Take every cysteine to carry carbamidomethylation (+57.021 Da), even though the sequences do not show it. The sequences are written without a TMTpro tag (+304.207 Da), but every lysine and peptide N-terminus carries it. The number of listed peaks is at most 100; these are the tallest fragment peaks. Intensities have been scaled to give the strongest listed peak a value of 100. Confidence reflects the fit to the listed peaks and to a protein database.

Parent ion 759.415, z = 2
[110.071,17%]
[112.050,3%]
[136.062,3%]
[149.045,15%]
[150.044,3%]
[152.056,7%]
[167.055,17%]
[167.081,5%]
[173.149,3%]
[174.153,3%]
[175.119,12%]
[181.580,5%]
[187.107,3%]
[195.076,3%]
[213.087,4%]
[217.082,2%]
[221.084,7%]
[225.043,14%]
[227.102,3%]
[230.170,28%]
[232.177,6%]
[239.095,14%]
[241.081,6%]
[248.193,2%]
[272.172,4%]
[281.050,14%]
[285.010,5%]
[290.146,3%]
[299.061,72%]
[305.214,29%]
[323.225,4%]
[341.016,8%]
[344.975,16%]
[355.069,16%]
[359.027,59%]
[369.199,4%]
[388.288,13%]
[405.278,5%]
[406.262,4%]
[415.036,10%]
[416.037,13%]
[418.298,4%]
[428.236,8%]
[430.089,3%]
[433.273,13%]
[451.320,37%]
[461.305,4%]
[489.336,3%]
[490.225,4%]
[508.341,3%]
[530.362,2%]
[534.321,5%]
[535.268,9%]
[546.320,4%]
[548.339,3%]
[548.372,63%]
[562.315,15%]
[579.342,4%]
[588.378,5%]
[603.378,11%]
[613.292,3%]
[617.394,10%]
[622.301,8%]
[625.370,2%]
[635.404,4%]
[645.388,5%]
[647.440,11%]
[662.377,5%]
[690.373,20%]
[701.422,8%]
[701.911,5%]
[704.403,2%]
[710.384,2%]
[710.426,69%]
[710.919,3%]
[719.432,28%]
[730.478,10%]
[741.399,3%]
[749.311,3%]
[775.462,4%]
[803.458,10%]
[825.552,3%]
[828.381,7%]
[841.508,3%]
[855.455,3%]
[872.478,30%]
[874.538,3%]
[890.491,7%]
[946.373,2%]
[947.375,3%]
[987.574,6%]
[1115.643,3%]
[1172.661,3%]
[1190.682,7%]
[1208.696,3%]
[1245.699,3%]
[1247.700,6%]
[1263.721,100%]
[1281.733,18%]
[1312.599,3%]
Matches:
#1 QEQLS[Phospho]PK | high
Mods: phosphorylation on S5; Theoretical neutral mass: 1516.8148 Da; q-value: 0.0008; Source protein: Nuclear receptor coactivator 3 (Ncoa3, O09000); Organism: Mus musculus; Observed mass: 1516.815 Da
Marked peaks:
* 305.214 = intact tag
* 405.278 = a1
* 433.273 = b1
* 451.320 = y1
* 530.362 = y2-H2O
* 534.321 = a2
* 548.372 = y2
* 562.315 = b2
* 617.394 = y3-H3PO4
* 662.377 = a3
* 690.373 = b3
* 710.426 = parent-H3PO4^2
* 730.478 = y4-H3PO4
* 775.462 = a4
* 803.458 = b4
* 872.478 = b5-H3PO4
* 987.574 = y6-H3PO4

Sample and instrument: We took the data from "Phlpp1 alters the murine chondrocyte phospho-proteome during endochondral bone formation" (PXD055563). Organism: Mus musculus. Sample conditions: material: chondrocytes; extract: phosphopeptide enriched (Fe-NTA); fraction: 05. The peptides come from proteins digested with trypsin. Run on Orbitrap Fusion Lumos.